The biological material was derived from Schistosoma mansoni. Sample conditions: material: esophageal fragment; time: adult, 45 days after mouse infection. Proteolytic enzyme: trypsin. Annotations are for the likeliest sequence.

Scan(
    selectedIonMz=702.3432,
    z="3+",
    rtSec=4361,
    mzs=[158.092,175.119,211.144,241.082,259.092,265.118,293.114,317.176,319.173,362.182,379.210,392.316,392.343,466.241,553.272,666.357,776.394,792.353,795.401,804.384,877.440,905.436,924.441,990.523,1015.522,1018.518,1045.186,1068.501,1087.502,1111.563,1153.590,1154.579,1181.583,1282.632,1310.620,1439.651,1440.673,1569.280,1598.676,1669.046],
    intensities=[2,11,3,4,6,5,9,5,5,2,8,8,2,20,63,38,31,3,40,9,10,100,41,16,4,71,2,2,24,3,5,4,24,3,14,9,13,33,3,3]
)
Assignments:
175.119 → y1
379.210 → y3
466.241 → y4
553.272 → y5
666.357 → y6
795.401 → y7
924.441 → y8
1087.502 → y9
776.394 → b6
905.436 → b7
1018.518 → b8
1181.583 → b9
1310.620 → b10
158.092 → y1-17
362.182 → y3-17
877.440 → a7
990.523 → a8
1153.590 → a9
1282.632 → a10
241.082 → EE-18 internal
259.092 → EE internal
265.118 → YE-28 internal
293.114 → YE internal
Peptide candidates:
1) ILRDYDELYEEISSGFR (prob. 99%)
Modifications: none
Formula: C94H141N23O32
Monoisotopic mass: 2104.0113 Da
Bond coverage: 10 of 16
Protein's organism: Schistosoma mansoni
Observed mass: 2104.008 Da
Order taken from the database: I1-D6, G15-F16